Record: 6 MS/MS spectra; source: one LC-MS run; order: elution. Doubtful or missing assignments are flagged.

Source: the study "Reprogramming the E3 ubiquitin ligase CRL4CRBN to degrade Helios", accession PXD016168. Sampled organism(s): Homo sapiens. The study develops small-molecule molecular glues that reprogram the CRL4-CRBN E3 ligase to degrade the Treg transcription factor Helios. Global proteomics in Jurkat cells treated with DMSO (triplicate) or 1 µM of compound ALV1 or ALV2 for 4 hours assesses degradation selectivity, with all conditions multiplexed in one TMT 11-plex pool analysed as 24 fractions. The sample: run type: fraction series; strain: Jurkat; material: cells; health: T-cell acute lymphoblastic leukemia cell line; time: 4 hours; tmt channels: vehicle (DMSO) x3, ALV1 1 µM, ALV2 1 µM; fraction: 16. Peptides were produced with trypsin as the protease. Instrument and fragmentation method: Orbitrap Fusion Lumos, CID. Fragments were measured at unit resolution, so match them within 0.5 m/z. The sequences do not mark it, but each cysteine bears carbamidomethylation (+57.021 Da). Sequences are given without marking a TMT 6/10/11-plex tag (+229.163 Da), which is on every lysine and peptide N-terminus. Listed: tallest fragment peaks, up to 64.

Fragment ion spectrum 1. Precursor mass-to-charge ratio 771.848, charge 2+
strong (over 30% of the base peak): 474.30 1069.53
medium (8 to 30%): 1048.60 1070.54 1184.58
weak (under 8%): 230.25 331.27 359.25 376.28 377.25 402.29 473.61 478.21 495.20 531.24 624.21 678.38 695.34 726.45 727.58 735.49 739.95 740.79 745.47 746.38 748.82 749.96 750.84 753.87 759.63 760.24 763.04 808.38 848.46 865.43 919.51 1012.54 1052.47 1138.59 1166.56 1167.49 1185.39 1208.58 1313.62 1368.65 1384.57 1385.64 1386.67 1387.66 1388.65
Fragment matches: 331.27 a_1+, 359.25 b_1+, 474.30 b_2+, 495.20 y_3+, 678.38 b_4+, 735.49 b_5+, 763.04 p-H2O++, 848.46 b_6+, 919.51 b_7+, 1048.60 b_8+, 1069.53 y_9+, 1070.54 y_9+ isotope, 1166.56 y_10-H2O+, 1184.58 y_10+, 1185.39 y_10+ isotope, 1208.58 b_9+, 1368.65 b_10+
Best match: EN(+0.98)GFGLAECCR (confident, 99%)
Bond coverage: 9 of 10
Observed mass: 1541.681 Da

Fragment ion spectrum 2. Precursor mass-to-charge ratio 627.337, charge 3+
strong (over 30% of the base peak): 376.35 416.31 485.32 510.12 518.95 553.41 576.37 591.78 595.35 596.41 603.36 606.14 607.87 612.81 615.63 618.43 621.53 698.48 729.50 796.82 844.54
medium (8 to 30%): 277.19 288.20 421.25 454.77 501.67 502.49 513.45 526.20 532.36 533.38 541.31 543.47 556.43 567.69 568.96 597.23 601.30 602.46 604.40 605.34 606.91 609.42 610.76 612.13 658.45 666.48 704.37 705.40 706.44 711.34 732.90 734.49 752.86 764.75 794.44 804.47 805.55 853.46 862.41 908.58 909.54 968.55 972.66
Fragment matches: 277.19 y_4++, 288.20 y_2+, 416.31 y_3+, 454.77 y_7++, 485.32 b_3+, 518.95 y_8++, 553.41 y_4+, 576.37 y_9++, 607.87 b_9++, 621.53 p-H2O+++, 666.48 y_5+, 698.48 y_11++, 729.50 b_5+, 732.90 b_11++, 794.44 y_6+, 844.54 b_6+, 853.46 b_13++, 908.58 y_7+, 909.54 y_7+ isotope, 972.66 b_7+
Best match: GPTPFN(+0.98)QNQLHQLR (confident, 98%)
Bond coverage: 10 of 13
Observed mass: 1878.989 Da

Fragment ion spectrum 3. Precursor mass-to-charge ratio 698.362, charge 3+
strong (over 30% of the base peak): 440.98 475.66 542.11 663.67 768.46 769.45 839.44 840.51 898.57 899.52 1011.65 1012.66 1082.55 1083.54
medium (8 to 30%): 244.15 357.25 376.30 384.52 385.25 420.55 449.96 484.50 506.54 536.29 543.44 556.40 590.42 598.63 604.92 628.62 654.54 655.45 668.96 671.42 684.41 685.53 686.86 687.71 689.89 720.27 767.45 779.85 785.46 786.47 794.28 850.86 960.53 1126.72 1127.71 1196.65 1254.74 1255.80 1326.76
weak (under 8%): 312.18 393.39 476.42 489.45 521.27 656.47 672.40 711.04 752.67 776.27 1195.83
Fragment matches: 312.18 y_2+, 420.55 y_7++, 449.96 b_5++, 484.50 y_8++, 506.54 b_6++, 521.27 b_2+, 542.11 y_9++, 556.40 y_4+, 598.63 y_10++, 654.54 b_9-H2O++, 663.67 b_9++, 671.42 y_5+, 672.40 y_5+ isotope, 684.41 b_3+, 767.45 b_4-H2O+, 768.46 y_6+, 785.46 b_4+, 839.44 y_7+, 898.57 b_5+, 1011.65 b_6+, 1082.55 y_9+, 1083.54 y_9+ isotope, 1126.72 b_7+, 1195.83 y_10+, 1254.74 b_8+, 1255.80 b_8+ isotope
Best match: QYYTLLN(+0.98)QAPDMLHR (fairly confident, 85%); else QYYTLLNQ(+0.98)APDMLHR (doubtful, 10%)
Too few site-determining ions to place the modification firmly.
Bond coverage: 11 of 14
Observed mass: 2092.064 Da

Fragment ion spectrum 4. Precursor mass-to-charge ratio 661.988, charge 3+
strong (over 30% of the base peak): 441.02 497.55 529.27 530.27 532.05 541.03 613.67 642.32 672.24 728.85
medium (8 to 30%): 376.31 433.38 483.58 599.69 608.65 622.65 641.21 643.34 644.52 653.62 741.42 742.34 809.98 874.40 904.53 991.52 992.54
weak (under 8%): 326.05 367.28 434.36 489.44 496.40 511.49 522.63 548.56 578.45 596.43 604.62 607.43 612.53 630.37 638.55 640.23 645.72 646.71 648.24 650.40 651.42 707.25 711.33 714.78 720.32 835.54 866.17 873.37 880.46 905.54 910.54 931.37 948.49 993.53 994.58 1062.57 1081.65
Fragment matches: 367.28 b_1+, 441.02 b_5++, 496.40 y_8++, 497.55 b_6++, 529.27 y_4+, 530.27 y_4+ isotope, 532.05 b_7-H2O++, 541.03 b_7++, 622.65 b_8++, 642.32 y_5+, 643.34 y_5+ isotope, 650.40 b_3+, 672.24 b_9++, 728.85 b_10++, 741.42 y_6+, 880.46 b_5+, 904.53 y_7+, 905.54 y_7+ isotope, 991.52 y_8+, 1062.57 b_7-H2O+
Best match: HPWDDISYVLPEHM(+15.99) (confident, 98%)
Bond coverage: 8 of 13
Observed mass: 1982.942 Da

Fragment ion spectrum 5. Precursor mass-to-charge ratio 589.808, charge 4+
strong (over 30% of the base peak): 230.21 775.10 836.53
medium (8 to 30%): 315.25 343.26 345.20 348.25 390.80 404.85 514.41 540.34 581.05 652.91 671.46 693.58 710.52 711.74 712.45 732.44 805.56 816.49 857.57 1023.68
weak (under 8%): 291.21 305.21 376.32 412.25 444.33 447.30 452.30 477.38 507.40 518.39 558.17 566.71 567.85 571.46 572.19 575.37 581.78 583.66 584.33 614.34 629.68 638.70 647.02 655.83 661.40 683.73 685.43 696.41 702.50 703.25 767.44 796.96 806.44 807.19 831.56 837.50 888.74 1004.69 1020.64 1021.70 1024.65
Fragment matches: 343.26 y_7++, 345.20 y_3+ or b_1+, 348.25 b_4++, 404.85 b_5++, 444.33 b_2+, 514.41 b_11+++, 614.34 y_6+, 652.91 b_9++, 671.46 y_18+++ or b_16+++, 685.43 y_7+, 693.58 y_13++ or b_10-H2O++, 702.50 b_10++, 775.10 y_14++, 816.49 y_8+, 831.56 y_15++, 836.53 b_12++
Best match: DVHNIYGLYVHMATAD(-18.01)GLR (tentative, 55%); else DVHNIYGLYVHMAT(-18.01)ADGLR (doubtful, 30%)
Too few site-determining ions to place the modification firmly.
Observed mass: 2355.203 Da

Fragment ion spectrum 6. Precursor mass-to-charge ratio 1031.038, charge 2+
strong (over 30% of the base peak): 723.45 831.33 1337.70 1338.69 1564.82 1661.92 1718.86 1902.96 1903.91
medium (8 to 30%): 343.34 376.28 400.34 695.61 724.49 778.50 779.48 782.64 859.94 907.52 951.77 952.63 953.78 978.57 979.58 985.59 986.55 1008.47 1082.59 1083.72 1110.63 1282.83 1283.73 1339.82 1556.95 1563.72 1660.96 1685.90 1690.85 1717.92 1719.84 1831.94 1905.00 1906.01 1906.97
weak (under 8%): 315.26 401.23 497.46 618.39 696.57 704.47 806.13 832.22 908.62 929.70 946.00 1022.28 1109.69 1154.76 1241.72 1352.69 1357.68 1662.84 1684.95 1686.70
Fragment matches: 315.26 a_1+, 343.34 b_1+, 376.28 y_1+, 400.34 b_2+, 401.23 b_2+ isotope, 497.46 b_3+, 618.39 y_3+, 695.61 a_5+, 723.45 b_5+, 778.50 y_4+, 779.48 y_4+ isotope, 782.64 y_11++, 831.33 y_12++, 907.52 y_5+, 978.57 y_6+, 1022.28 p-NH3++, 1082.59 b_8+, 1109.69 y_7+, 1282.83 b_10+, 1337.70 y_9+, 1563.72 y_11+, 1660.96 y_12+, 1684.95 b_13+, 1717.92 y_13+
Best match: LGPPEPMMAECLEK as its M+1 isotope (confident, 99%)
Bond coverage: 10 of 13
Observed mass: 2060.061 Da (M+1 peak)